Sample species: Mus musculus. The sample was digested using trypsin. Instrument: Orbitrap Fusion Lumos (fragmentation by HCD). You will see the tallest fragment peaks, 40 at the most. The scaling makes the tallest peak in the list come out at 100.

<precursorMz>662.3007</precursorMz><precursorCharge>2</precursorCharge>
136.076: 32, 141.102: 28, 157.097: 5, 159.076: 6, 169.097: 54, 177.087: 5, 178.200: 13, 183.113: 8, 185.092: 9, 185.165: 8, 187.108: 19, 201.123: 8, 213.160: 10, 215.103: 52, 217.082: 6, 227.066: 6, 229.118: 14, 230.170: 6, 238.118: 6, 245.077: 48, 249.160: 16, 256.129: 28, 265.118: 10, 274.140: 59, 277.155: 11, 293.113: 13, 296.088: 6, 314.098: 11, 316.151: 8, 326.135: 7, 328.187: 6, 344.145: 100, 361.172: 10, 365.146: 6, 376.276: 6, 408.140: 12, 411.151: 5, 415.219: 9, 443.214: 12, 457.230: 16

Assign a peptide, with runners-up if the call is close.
{"VDEVLYEDSPAS": "firm, 99%"}

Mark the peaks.
177.087 [y2], 274.140 [y3], 361.172 [y4], 215.103 [b2], 344.145 [b3], 443.214 [b4], 159.076 [y2-H2O], 256.129 [y3-H2O], 326.135 [b3-H2O], 187.108 [a2], 316.151 [a3], 415.219 [a4], 141.102 [internal PA-CO], 157.097 [internal SP-CO], 169.097 [internal PA], 185.092 [internal SP], 185.165 [internal VL-CO], 201.123 [internal EV-CO], 213.160 [internal VL], 217.082 [internal DE-CO], 227.066 [internal DE-H2O], 229.118 [internal EV], 245.077 [internal DE], 249.160 [internal LY-CO], 265.118 [internal YE-CO], 277.155 [internal LY], 293.113 [internal YE], 408.140 [internal YED], 457.230 [internal DEVL], 136.076 [imm(Y)]

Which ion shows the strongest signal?
What appears at m/z 344.145 is b3, namely the first 3 residues (VDE), charge 1+.